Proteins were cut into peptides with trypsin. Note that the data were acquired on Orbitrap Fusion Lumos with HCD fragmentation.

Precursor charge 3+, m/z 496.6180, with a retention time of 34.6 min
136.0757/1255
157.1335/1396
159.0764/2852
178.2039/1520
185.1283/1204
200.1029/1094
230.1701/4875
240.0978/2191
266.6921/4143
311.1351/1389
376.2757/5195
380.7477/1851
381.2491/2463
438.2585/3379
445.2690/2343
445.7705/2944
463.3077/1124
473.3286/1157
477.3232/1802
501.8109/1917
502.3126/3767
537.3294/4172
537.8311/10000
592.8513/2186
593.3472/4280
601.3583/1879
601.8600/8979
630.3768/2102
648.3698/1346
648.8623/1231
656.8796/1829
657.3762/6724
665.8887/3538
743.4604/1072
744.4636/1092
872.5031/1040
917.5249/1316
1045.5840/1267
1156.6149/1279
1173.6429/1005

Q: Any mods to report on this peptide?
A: Yes, the peptide is modified: a TMT 6/10/11-plex tag on K11.

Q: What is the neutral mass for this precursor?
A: A neutral mass of 1486.832 Da follows from (m/z − 1.00728) × 3.

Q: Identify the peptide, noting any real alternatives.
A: SAQQALELDRK[TMT6plex]
Match confidence: near certain, 99%

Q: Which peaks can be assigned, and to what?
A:
- b2+, 159.0764
- whole tag, 230.1701
- y2++, 266.6921
- y1+, 376.2757
- y4++, 380.7477
- y5++, 445.2690
- y6++, 501.8109
- y7++, 537.3294
- y8-NH3++, 592.8513
- y8++, 601.3583
- y3-NH3+, 630.3768
- y9-NH3++, 656.8796
- y4-NH3+, 743.4604
- y5-NH3+, 872.5031

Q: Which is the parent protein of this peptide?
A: Spliceosome associated factor 3, U4/U6 recycling protein (Sart3, Q9JLI8), residues 758 to 768.

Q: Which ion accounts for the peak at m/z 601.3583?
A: mz=601.3583; ion=y8++; description=the last 8 residues (QALELDRK), charge 2+

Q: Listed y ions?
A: y1, y2, y4, y5, y6, y7 and y8.